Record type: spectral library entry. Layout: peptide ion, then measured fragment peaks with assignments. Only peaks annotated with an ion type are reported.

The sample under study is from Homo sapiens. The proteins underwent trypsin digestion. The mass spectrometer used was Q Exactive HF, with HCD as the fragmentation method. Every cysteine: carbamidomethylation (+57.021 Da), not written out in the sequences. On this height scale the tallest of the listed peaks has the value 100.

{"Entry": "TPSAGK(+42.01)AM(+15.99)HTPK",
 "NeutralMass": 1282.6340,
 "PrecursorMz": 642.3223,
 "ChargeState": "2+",
 "peak_list": [[226.154, 19, "y2-H2O"], [244.166, 100, "y2"], [268.130, 27, "b3-H2O"], [286.139, 17, "b3"], [339.165, 17, "b4-H2O"], [345.211, 23, "y3"], [357.176, 11, "b4"], [482.272, 11, "y4"], [511.273, 24, "y10-CH4SO++"], [534.268, 20, "y10-H2O++"], [543.274, 20, "y10++"], [559.802, 48, "y11-CH4SO++"], [582.795, 13, "y11-H2O++"], [591.801, 51, "y11++"], [610.326, 39, "precursor-CH4SO++"], [633.318, 25, "precursor-H2O++"], [636.344, 12, "y6-CH4SO"], [700.340, 15, "y6"], [863.470, 35, "y8-CH4SO"], [870.441, 12, "y7"], [927.470, 30, "y8"], [934.513, 12, "y9-CH4SO"], [998.505, 20, "y9"], [1021.543, 29, "y10-CH4SO"], [1085.547, 37, "y10"]]}
Reliability: 99%